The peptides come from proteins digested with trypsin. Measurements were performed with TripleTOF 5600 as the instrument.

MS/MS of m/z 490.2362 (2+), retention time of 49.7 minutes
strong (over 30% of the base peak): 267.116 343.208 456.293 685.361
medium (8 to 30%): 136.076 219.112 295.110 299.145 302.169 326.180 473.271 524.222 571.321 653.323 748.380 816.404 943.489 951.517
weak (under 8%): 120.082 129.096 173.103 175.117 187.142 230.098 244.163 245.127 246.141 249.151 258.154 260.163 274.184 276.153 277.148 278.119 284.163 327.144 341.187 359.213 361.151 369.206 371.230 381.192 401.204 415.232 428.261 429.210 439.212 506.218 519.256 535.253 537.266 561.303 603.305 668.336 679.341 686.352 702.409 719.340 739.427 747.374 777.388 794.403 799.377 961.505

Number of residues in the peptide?
Its length is 8 residues.

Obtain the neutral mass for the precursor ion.
The value is 978.458 Da, the product of (m/z − 1.00728) and 2.

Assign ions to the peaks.
mz,ion
175.117,y1
343.208,y3
456.293,y4
571.321,y5
685.361,y6
816.404,y7
295.110,b2
326.180,y3-17
668.336,y6-17
799.377,y7-17
267.116,a2
136.076,Imm-Y

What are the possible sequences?
YMNDIPAR, confident